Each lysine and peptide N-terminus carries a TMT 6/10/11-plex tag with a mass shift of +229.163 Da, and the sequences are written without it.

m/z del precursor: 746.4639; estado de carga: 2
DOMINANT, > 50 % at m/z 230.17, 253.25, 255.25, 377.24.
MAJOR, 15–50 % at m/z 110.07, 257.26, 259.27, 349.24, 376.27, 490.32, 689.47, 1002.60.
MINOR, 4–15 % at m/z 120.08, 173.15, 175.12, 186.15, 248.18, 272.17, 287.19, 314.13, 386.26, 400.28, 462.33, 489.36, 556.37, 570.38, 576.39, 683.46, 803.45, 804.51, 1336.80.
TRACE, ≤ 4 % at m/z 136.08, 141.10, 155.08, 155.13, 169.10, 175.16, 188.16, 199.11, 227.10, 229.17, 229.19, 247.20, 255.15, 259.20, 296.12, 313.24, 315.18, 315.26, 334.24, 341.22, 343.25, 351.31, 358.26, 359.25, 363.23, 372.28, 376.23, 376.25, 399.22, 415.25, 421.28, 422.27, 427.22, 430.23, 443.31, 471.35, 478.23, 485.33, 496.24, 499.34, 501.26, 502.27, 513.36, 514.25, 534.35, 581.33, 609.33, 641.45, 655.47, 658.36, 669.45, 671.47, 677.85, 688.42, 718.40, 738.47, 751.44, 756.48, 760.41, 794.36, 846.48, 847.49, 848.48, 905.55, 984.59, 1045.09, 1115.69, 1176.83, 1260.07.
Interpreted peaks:
- 230.17: cleaved tag
- 377.24: b1
- 349.24: a1
- 376.27: y1
- 490.32: b2
- 1002.60: y7
- 689.47: y4
- 462.33: a2
- 576.39: y3
- 489.36: y2
- 803.45: b5
- 314.13: int(PTD)
- 120.08: F immonium
- 804.51: y5
- 427.22: int(IPTD)
- 358.26: y1-H2O
- 1115.69: y8
- 905.55: y6
- 296.12: int(PTD-H2O)
- 471.35: y2-H2O
- 688.42: b4
- 514.25: int(PTDLS)
- 984.59: y7-H2O
- 671.47: y4-H2O
- 359.25: y1-NH3
Best hit: FIPTDLSLK [firm, 99%]
Mods: only the fixed ones; Calculated mass: 1490.9114 Da; Precursor error: +1.2 ppm; Precursor neutral mass: 1490.913 Da; Residues whose order the peaks leave open: none

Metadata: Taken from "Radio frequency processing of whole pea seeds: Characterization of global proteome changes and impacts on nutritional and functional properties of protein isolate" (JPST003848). The sample was taken from Lathyrus oleraceus subsp. oleraceus. Sample details: material: seed protein isolate. For digestion, trypsin was used. Instrument: Q Exactive.